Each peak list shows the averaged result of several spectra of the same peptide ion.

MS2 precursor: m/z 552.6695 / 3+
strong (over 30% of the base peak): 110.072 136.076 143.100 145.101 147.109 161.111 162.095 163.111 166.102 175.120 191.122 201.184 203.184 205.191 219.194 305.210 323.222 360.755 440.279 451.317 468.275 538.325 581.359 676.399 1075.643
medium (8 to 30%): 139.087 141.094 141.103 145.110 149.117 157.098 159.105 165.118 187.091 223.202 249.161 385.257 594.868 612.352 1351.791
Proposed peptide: [iTRAQ8plex]-YIPEELRK[iTRAQ8plex] [99%]
Calculated monoisotopic mass: 1654.9868 Da | Backbone bonds with an ion: 4 of 7
Matched peaks: 136.076 -> immonium Y; 305.210 -> intact tag; 360.755 -> y3^2+; 440.279 -> a1; 451.317 -> y1; 468.275 -> b1; 538.325 -> y6^2+; 581.359 -> b2; 594.868 -> y7^2+; 1075.643 -> y6

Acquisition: The sample was obtained from Escherichia coli. MS/MS fragmentation: HCD.